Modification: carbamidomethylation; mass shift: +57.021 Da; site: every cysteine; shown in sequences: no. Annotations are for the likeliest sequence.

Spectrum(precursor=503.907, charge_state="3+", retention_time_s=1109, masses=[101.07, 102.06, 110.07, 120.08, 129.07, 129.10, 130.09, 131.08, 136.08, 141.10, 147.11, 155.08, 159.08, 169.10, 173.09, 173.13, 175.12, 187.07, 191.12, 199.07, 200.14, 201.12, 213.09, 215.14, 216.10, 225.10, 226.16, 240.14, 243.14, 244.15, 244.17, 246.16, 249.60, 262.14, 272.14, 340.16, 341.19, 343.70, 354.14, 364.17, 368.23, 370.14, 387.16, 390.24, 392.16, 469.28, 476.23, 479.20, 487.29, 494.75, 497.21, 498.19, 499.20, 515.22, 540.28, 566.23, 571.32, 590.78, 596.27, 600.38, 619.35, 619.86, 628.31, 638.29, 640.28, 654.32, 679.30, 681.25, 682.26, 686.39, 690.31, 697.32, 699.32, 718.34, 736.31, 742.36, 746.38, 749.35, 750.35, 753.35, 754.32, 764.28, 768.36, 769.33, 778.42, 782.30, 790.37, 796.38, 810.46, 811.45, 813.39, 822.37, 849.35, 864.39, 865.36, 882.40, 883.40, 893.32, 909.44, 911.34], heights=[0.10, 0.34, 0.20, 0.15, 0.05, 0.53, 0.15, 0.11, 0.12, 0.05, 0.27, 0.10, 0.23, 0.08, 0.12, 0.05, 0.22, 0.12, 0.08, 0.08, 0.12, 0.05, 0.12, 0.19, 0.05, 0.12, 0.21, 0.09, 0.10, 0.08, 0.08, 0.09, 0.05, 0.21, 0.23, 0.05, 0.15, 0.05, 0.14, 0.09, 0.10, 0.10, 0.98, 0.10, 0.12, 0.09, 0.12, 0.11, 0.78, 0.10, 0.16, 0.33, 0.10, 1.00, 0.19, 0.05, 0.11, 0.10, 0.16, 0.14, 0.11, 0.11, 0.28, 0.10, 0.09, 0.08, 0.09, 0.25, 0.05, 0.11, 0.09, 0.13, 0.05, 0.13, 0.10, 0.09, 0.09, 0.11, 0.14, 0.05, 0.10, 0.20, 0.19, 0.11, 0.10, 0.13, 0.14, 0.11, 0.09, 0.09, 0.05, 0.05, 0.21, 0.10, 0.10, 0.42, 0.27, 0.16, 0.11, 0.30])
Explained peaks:
m/z 175.12: y1+ +R
m/z 272.14: y2+ +D[Dehydrated]
m/z 387.16: y3+ +D
m/z 515.22: y4+ +Q
m/z 628.31: y5+ +L
m/z 742.36: y6+ +N
m/z 813.39: y7+ +A
m/z 590.78: y10++ +HET
m/z 243.14: b2+ +IE
m/z 596.27: b5+ +SHE
m/z 697.32: b6+ +T
m/z 768.36: b7+ +A
m/z 882.40: b8+ +N
m/z 370.14: y3-NH3+
m/z 497.21: y4-H2O+
m/z 249.60: y4-NH3++
m/z 690.31: y12-NH3++
m/z 340.16: b6-H2O++
m/z 750.35: b7-H2O+
m/z 864.39: b8-H2O+
m/z 215.14: a2+
m/z 354.14: internal ESH
m/z 101.07: immonium Q
m/z 102.06: immonium E
m/z 110.07: immonium H
m/z 883.40: b8+ isotope
Possible peptides:
* IESHETANLQDD[Dehydrated]R (probable)
Modifications: dehydration on D12 | Monoisotopic mass: 1508.6855 Da | Share of listed intensity explained: 38% | Backbone bonds with an ion: 10 of 12 | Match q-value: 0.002 | Neutral mass: 1508.699 Da | Order taken from the database: I1-E2, H4-E5

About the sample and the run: Conditions of this sample: run type: standard; material: synthetic tryptic peptide pool. Fragmentation by HCD; spectra measured on Orbitrap Fusion ETD. Source: synthetic peptides.